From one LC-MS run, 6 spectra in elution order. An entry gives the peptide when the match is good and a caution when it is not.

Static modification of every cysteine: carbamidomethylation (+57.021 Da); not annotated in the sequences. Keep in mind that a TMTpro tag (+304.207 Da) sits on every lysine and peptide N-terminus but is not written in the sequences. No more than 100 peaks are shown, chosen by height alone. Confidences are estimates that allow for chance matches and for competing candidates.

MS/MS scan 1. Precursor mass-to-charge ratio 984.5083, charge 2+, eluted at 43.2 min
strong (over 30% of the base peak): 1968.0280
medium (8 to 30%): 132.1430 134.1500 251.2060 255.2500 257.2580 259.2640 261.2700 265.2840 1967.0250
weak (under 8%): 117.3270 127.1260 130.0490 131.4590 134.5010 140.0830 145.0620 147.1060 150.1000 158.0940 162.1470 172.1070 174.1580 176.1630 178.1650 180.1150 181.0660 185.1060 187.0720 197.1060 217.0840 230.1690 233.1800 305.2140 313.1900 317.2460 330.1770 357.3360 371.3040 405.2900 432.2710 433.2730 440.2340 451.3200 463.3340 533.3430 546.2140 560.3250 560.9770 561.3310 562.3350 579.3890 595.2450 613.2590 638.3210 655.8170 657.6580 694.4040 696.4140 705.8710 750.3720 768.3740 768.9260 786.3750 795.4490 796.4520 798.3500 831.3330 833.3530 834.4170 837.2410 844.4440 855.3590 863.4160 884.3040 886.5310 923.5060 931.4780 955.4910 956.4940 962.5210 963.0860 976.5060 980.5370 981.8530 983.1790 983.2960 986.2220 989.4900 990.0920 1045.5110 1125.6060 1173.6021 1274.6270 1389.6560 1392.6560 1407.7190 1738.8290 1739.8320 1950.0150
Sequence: QQPGESGGQTDQK
Match confidence: low, 60%
Alternatives: none
Peak labels:
- 127.1260: reporter ion
- 132.1430: reporter ion
- 134.1500: reporter ion
- 305.2140: whole tag
- 433.2730: b1+
- 451.3200: y1+
- 533.3430: a2+
- 561.3310: b2+
- 562.3350: b2+ iso1
- 579.3890: y2+
- 655.8170: y10++
- 694.4040: y3+
- 768.3740: y12++
- 795.4490: y4+
- 796.4520: y4+ iso1
- 844.4440: b5+
- 923.5060: y5+
- 931.4780: b6+
- 962.5210: y6-H2O+
- 980.5370: y6+
- 1045.5110: b8+
- 1173.6021: b9+
- 1274.6270: b10+
- 1389.6560: b11+
- 1407.7190: y11+
- 1968.0280: p+

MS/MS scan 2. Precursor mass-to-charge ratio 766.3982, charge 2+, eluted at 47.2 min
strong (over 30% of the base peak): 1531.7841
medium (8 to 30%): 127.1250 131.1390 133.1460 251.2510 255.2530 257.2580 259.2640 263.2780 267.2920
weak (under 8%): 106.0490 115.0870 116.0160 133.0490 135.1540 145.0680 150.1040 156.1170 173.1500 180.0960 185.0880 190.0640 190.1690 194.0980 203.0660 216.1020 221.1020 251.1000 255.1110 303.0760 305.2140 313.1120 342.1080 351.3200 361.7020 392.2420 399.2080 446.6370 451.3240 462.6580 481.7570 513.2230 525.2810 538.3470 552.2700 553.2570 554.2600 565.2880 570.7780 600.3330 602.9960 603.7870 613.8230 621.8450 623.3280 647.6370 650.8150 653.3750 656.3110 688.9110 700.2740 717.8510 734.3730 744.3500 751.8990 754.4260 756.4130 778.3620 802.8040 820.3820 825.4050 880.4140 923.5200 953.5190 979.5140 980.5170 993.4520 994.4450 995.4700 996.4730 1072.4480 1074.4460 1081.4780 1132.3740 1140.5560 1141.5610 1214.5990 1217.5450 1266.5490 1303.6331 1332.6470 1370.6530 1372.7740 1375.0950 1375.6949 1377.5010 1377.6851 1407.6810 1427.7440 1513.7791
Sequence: SCPETDSK
Match confidence: high, 90%
Alternatives: none
Calculated mass: 1530.7845 Da | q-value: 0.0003
Peak labels:
- 127.1250: reporter ion
- 131.1390: reporter ion
- 133.1460: reporter ion
- 135.1540: reporter ion
- 305.2140: whole tag
- 392.2420: b1+
- 451.3240: y1+
- 481.7570: y6-H2O++
- 538.3470: y2+
- 552.2700: b2+
- 570.7780: y7++
- 653.3750: y3+
- 754.4260: y4+
- 778.3620: b4+
- 980.5170: y6+
- 994.4450: b6+
- 1081.4780: b7+
- 1140.5560: y7+
- 1531.7841: p+

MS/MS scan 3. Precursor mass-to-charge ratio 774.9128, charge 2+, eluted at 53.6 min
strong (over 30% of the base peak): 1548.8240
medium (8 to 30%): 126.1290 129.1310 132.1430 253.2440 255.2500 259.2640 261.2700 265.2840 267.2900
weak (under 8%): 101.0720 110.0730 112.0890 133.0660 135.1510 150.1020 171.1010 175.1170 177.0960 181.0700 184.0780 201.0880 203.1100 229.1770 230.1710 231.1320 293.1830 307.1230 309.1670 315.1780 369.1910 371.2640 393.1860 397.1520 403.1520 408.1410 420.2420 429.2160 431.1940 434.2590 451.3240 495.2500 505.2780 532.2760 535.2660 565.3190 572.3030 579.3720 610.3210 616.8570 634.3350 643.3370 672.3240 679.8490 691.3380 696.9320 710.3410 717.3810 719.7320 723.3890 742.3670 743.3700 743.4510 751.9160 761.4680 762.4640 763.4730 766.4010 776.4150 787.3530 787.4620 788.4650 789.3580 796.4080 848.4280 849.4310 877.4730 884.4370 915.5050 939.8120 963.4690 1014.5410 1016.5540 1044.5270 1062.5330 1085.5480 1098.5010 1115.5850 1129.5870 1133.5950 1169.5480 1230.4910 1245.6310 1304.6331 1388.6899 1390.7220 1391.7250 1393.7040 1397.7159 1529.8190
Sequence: EAEQSNVALQR
Match confidence: high, 90%
Alternatives: none
Calculated mass: 1547.8228 Da | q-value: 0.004
Peak labels:
- 101.0720: immonium Q
- 126.1290: reporter ion
- 129.1310: reporter ion
- 132.1430: reporter ion
- 135.1510: reporter ion
- 175.1170: y1+
- 434.2590: b1+
- 634.3350: b3+
- 766.4010: p-NH3++
- 915.5050: y8+
- 963.4690: b6+
- 1044.5270: y9+
- 1062.5330: b7+
- 1115.5850: y10+
- 1133.5950: b8+
- 1548.8240: p+

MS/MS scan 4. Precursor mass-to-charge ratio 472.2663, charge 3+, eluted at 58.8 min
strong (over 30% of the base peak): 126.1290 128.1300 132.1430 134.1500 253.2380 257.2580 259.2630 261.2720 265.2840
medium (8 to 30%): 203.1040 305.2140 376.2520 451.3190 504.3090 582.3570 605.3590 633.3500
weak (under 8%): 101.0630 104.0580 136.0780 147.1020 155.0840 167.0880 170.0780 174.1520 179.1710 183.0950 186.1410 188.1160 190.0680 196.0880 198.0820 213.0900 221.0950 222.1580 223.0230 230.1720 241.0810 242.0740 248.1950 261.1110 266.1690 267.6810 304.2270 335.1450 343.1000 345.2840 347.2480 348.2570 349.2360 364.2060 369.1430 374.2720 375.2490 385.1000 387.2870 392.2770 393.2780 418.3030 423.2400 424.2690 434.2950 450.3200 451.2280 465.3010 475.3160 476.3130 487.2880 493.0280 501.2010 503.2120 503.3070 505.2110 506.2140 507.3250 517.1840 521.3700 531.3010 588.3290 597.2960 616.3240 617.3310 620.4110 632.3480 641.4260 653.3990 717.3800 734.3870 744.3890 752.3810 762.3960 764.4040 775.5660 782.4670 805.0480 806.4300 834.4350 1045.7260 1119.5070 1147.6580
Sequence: AQEEAMK
Match confidence: very high, 99%
Alternatives: none
Calculated mass: 1413.7783 Da | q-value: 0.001 | Species: Cricetulus griseus
Peak labels:
- 126.1290: reporter ion
- 128.1300: reporter ion
- 132.1430: reporter ion
- 134.1500: reporter ion
- 305.2140: whole tag
- 348.2570: a1+
- 376.2520: b1+
- 434.2950: y1-NH3+
- 451.3190: y1+
- 476.3130: a2+
- 487.2880: b2-NH3+
- 504.3090: b2+
- 582.3570: y2+
- 605.3590: a3+
- 616.3240: b3-NH3+
- 633.3500: b3+
- 653.3990: y3+
- 744.3890: b4-H2O+
- 762.3960: b4+

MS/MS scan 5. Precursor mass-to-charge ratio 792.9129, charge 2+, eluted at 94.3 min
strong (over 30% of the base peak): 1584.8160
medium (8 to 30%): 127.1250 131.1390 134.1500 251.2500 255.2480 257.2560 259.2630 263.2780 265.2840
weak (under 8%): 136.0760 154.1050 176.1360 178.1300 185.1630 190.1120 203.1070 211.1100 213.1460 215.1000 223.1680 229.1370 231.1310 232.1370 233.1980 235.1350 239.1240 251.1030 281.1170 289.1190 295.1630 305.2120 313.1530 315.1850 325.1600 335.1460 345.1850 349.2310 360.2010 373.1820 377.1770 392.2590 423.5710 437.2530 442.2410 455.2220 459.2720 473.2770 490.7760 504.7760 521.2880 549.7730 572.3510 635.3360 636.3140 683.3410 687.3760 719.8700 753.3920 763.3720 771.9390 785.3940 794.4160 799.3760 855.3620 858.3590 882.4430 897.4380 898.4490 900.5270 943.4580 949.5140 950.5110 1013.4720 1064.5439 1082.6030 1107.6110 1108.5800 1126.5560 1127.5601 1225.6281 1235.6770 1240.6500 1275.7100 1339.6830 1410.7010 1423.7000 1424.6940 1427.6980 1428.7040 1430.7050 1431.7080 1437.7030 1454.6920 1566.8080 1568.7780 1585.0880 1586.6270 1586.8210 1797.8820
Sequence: SEDYVDIVQGR
Match confidence: low, 60%
Alternatives: none
Peak labels:
- 127.1250: reporter ion
- 131.1390: reporter ion
- 134.1500: reporter ion
- 136.0760: immonium Y
- 305.2120: whole tag
- 360.2010: y3+
- 442.2410: y4-NH3+
- 459.2720: y4+
- 521.2880: b2+
- 572.3510: y5+
- 636.3140: b3+
- 687.3760: y6+
- 799.3760: b4+
- 949.5140: y8+
- 950.5110: y8+ iso1
- 1013.4720: b6+
- 1064.5439: y9+
- 1126.5560: b7+
- 1127.5601: b7+ iso1
- 1225.6281: b8+
- 1410.7010: b10+
- 1584.8160: p+

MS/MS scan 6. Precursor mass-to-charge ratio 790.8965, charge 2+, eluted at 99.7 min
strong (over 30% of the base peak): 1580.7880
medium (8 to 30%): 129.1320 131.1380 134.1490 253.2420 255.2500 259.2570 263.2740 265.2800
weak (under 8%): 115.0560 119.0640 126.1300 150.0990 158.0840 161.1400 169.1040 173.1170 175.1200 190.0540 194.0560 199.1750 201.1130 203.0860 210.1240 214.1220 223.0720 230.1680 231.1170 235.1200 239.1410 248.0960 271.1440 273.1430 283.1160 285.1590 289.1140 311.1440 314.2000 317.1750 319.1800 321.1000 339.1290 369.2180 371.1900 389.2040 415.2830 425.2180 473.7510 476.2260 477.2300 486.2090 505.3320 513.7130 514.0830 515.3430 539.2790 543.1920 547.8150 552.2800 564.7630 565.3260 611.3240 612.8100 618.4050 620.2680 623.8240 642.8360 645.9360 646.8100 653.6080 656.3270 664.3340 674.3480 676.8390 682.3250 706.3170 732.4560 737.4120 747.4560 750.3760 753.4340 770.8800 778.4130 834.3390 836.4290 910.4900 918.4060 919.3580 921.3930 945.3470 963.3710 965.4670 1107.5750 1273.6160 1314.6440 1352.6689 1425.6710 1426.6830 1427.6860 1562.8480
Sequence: SLIEEGGDWDR
Match confidence: low, 60%
Alternatives: none
Peak labels:
- 126.1300: reporter ion
- 129.1320: reporter ion
- 131.1380: reporter ion
- 134.1490: reporter ion
- 175.1200: y1+
- 476.2260: y3+
- 477.2300: y3+ iso1
- 505.3320: b2+
- 618.4050: b3+
- 747.4560: b4+
- 834.3390: y7+
- 963.3710: y8+
- 1273.6160: b9-H2O+
- 1580.7880: p+

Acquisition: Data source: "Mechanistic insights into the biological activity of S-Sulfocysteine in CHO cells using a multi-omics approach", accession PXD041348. Sampled organism(s): Cricetulus griseus. Recorded for this sample: run type: fraction series; strain: CHO-K1 GS; material: cells; extract: tryptic peptides, high pH reversed-phase fraction; fraction: fraction 1. Proteins were proteolysed with trypsin. The data come from timsTOF Pro.